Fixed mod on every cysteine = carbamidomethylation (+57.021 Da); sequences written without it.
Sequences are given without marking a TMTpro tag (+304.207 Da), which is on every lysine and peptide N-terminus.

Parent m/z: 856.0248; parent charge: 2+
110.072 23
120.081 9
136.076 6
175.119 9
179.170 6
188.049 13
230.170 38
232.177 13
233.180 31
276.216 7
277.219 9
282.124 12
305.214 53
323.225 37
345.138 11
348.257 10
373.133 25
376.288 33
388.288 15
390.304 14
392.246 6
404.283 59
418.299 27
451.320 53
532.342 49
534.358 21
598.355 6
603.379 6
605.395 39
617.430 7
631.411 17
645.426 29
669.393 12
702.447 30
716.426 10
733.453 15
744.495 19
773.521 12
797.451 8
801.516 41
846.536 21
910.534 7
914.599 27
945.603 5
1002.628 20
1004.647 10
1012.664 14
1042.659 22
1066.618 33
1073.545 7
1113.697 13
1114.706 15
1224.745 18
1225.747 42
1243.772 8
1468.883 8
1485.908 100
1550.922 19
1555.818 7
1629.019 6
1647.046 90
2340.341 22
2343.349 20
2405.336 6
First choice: VQLGVLQAM(+15.99)K - very strong
PTMs: oxidation on M9 | Calculated mass: 1710.0359 Da | Mass error: -0.5 ppm | Cleavages seen: 9 of 9 | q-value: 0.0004 | Source protein: Proteasome adapter and scaffold protein ECM29 isoform X1 (ECPAS, A0A9F2KW61) | Protein positions: 1744-1753 | Taxon: Python bivittatus | Order not shown by the fragments: none
Matched peaks:
110.072 23 unknown
120.081 9 unknown
136.076 6 unknown
175.119 9 unknown
179.170 6 unknown
188.049 13 unknown
230.170 38 unknown
232.177 13 unknown
233.180 31 unknown
276.216 7 unknown
277.219 9 unknown
282.124 12 unknown
305.214 53 intact tag
323.225 37 unknown
345.138 11 unknown
348.257 10 unknown
373.133 25 unknown
376.288 33 a1
388.288 15 unknown
390.304 14 unknown
392.246 6 unknown
404.283 59 b1
418.299 27 unknown
451.320 53 y1
532.342 49 b2
534.358 21 y2-CH4SO
598.355 6 y2
603.379 6 unknown
605.395 39 y3-CH4SO
617.430 7 a3
631.411 17 unknown
645.426 29 b3
669.393 12 y3
702.447 30 b4
716.426 10 unknown
733.453 15 y4-CH4SO
744.495 19 unknown
773.521 12 a5
797.451 8 y4
801.516 41 b5
846.536 21 y5-CH4SO
910.534 7 y5
914.599 27 b6
945.603 5 y6-CH4SO
1002.628 20 y7-CH4SO
1004.647 10 unknown
1012.664 14 unknown
1042.659 22 b7
1066.618 33 y7
1073.545 7 unknown
1113.697 13 b8
1114.706 15 b8 M+1
1224.745 18 unknown
1225.747 42 unknown
1243.772 8 y9-CH4SO
1468.883 8 unknown
1485.908 100 unknown
1550.922 19 unknown
1555.818 7 unknown
1629.019 6 unknown
1647.046 90 unknown
2340.341 22 unknown
2343.349 20 unknown
2405.336 6 unknown

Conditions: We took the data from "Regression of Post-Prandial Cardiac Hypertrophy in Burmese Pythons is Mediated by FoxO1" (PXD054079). The sample was sourced from Python bivittatus. Sample conditions: material: heart ventricle tissue; mixed: pooled feeding timepoints (TMT multiplex). The protease here was trypsin. The measurements were made on Q Exactive HF-X. The peak lists were processed by MaxQuant, which moves fragments of known charge to their 1+ m/z.